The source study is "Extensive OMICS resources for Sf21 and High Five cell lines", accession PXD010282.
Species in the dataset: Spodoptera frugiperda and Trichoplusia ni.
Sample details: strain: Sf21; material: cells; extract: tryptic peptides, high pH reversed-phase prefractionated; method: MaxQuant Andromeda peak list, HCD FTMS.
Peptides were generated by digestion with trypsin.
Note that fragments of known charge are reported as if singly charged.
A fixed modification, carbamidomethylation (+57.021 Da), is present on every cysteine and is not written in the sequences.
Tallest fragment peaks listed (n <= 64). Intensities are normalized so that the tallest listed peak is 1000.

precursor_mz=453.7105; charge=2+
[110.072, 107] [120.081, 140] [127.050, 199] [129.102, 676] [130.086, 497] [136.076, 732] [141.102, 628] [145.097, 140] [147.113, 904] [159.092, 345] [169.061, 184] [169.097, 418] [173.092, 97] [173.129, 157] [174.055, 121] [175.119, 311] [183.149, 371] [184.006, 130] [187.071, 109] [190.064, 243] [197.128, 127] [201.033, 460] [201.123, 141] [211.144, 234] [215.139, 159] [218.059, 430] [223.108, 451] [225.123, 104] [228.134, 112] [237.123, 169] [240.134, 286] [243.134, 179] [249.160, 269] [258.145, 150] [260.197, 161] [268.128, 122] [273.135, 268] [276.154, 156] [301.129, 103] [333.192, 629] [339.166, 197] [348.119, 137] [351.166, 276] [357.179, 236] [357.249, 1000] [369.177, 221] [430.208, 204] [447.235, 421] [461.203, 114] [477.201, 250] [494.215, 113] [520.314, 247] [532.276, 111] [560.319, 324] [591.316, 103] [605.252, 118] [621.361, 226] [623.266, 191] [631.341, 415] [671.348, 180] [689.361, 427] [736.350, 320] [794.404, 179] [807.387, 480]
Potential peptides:
1. GCEINWK (confidence 99%)
PTMs: only the fixed ones | Formula: C39H59N11O12S | Monoisotopic mass: 905.4065 Da | Bonds covered: 5 of 6 | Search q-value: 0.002 | Protein: Nucleosome assembly protein 1-like 1 isoform X1 (LOC118270957, A0A9R0D6Y5) | Protein positions: 282-288 | Protein's organism: Spodoptera frugiperda | Observed mass: 905.406 Da | Residues the ladder does not order: G1-C2
Fragment assignments:
m/z 129.102: y1-H2O
m/z 130.086: y1-NH3
m/z 147.113: y1
m/z 159.092: Imm-W
m/z 190.064: a2
m/z 218.059: b2
m/z 333.192: y2
m/z 339.166: internal-EIN-H2O
m/z 357.179: internal-EIN
m/z 430.208: y3-NH3
m/z 447.235: y3
m/z 560.319: y4
m/z 671.348: y5-H2O
m/z 689.361: y5